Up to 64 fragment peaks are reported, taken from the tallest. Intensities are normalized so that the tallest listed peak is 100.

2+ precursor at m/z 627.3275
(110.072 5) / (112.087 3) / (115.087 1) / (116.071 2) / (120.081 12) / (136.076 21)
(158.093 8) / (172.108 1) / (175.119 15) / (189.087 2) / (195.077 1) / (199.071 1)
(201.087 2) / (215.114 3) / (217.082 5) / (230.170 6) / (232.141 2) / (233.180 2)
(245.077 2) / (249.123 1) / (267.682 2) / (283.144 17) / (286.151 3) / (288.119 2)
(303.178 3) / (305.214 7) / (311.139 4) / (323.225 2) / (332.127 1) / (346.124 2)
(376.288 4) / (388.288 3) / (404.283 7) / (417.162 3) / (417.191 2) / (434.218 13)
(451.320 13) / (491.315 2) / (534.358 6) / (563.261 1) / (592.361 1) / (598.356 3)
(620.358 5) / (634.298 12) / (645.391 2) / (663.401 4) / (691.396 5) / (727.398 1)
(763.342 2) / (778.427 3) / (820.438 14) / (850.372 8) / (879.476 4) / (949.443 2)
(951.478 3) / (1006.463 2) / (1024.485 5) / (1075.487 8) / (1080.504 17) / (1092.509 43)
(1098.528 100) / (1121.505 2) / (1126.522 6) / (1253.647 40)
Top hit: [TMTpro]-VSEAEMAGR
ID confidence: 0.99
Precursor error: -0.1 ppm; Matched intensity: 36%; Protein's organism: Homo sapiens; Measured neutral mass: 1252.640 Da
What each peak is: y1 (175.12), y2 (232.14), y3 (303.18), y4 (434.22), y5 (563.26), y6 (634.30), y7 (763.34), y8 (850.37), b1 (404.28), b2 (491.32), b3 (620.36), b4 (691.40), b5 (820.44), b6 (951.48), y1-NH3 (158.09), y2-NH3 (215.11), y3-NH3 (286.15), y4-NH3 (417.19), a1 (376.29), a3 (592.36), a4 (663.40), precursor (1253.65), int. SEA (288.12), int. AEM (332.13), int. SEAE (417.16), Imm-R-NH3 (112.09), tag ion (305.21)

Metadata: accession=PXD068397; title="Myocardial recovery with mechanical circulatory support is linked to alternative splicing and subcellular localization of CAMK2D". Taxonomy: Homo sapiens. Proteins were proteolysed with trypsin. The mass spectrometer was Q Exactive HF-X. Peaks come from MaxQuant's processed lists, in which most multiply charged fragments are given as 1+.